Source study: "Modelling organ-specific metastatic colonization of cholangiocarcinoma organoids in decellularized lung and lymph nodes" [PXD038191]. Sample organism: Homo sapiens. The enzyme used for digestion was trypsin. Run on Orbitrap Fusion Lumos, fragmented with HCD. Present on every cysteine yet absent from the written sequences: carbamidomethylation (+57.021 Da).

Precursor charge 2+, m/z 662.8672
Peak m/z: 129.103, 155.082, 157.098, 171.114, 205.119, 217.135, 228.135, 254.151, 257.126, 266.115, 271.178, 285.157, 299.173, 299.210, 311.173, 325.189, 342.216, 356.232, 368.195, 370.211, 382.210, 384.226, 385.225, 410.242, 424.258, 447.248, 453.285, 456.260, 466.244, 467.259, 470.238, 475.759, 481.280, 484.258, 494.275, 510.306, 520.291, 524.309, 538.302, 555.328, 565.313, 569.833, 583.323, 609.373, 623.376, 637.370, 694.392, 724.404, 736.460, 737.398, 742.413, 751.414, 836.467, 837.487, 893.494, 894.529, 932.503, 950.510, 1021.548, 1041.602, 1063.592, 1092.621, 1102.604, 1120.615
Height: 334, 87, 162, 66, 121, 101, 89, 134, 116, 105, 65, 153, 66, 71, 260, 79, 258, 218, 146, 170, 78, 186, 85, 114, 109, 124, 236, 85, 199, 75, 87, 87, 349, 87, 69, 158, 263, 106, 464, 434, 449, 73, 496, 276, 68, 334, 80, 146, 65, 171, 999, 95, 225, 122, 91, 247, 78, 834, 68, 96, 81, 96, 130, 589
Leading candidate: AGAGLGGVPGVGGLGVS (confident, 99%)
Mods: none
Elemental formula: C57H97N17O19
Calculated monoisotopic mass: 1323.7147 Da
Intensity explained: 64%
Bond coverage: 10 of 16
From protein: Elastin (ELN, P15502)
Cleavage: one end was not made by the enzyme
Stretches of unproven order: A1-G4, P9-G10, V16-S17
Annotated peaks:
* 129.10 = internal GV-CO
* 155.08 = internal PG
* 157.10 = internal GV
* 171.11 = internal GL
* 205.12 = y2
* 228.14 = internal GLG
* 254.15 = internal GVP
* 257.13 = b4
* 285.16 = internal GLGG
* 299.17 = internal GAGL
* 311.17 = internal GGVP
* 342.22 = a5
* 368.20 = internal PGVGG
* 370.21 = b5
* 456.26 = a7
* 466.24 = b7-H2O
* 481.28 = internal PGVGGL
* 484.26 = b7
* 555.33 = a8
* 565.31 = b8-H2O
* 583.32 = b8
* 724.40 = y9-H2O
* 737.40 = b10
* 742.41 = y9
* 836.47 = b11
* 893.49 = b12
* 932.50 = b13-H2O
* 950.51 = b13
* 1063.59 = b14
* 1092.62 = a15
* 1102.60 = b15-H2O
* 1120.62 = b15